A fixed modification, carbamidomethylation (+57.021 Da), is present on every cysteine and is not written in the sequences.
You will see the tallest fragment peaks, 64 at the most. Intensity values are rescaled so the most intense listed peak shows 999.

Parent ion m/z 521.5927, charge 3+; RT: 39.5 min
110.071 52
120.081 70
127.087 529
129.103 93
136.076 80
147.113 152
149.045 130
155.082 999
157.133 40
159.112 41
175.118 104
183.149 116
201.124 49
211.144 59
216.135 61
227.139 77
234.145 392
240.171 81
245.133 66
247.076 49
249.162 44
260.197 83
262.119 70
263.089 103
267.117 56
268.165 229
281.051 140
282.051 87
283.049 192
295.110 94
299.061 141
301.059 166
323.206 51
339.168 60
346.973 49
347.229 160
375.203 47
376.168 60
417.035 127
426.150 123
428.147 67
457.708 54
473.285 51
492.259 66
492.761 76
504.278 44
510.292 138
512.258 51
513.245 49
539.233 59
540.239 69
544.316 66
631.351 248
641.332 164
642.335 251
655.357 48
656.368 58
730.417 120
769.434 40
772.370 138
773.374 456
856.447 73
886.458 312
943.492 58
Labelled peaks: 175.12 -> y1 +R, 473.29 -> y4 +VQA, 544.32 -> y5 +A, 631.35 -> y6 +S, 730.42 -> y7 +V, 247.08 -> b2 +MD
First choice: MDMPSATVVSAVQAR
Probability correct: 90%
Modifications: none
Cleavages seen: 6 of 14
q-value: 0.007
Precursor neutral mass: 1561.756 Da
Probably mixed in: GPLMMYISK (2+, m/z 520.27): 147.11 -> y1, 155.08 -> b2, 234.15 -> y2, 268.17 -> b3, 347.23 -> y3, 510.29 -> y4, 641.33 -> y5, 772.37 -> y6

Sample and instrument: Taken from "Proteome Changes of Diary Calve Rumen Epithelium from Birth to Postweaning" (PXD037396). Sample organism: Bos taurus. Sample details: strain: Holstein; material: rumen epithelium. The protein sample was treated with trypsin for digestion. The fragmentation method was HCD, and the measurements were made on Q Exactive HF.